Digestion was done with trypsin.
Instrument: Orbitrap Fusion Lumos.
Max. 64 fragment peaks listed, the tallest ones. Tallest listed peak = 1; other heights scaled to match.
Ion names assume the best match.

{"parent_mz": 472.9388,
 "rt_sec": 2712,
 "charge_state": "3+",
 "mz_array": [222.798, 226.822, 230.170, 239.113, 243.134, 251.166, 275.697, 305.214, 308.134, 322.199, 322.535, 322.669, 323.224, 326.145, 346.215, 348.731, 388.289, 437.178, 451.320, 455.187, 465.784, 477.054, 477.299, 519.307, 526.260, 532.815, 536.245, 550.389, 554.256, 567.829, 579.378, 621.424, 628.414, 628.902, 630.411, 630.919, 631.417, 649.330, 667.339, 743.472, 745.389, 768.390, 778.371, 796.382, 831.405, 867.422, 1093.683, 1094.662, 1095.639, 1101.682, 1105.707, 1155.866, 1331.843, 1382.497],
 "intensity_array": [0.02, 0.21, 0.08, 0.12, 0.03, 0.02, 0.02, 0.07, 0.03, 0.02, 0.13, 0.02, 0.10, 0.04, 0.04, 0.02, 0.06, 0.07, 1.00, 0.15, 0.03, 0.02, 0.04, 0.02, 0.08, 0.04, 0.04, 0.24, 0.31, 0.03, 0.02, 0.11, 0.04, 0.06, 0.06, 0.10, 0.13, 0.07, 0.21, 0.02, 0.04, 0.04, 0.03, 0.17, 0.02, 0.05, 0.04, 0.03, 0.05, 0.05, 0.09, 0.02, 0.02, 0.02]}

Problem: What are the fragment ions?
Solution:
* 451.32 = y1 +K(+304.21)
* 550.39 = y2 +V
* 275.70 = y2++
* 621.42 = y3 +A
* 239.11 = b2 +TH
* 326.15 = b3 +S
* 455.19 = b4 +E
* 554.26 = b5 +V
* 667.34 = b6 +L
* 796.38 = b7 +E
* 867.42 = b8 +A
* 308.13 = b3-H2O
* 437.18 = b4-H2O
* 536.25 = b5-H2O
* 649.33 = b6-H2O
* 778.37 = b7-H2O
* 526.26 = a5
* 768.39 = a7
* 243.13 = int(LE)
* 305.21 = tag ion

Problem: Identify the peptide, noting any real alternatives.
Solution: THSEVLEAVK(+304.21)
Chance of being right: 99%
Could also be: nothing close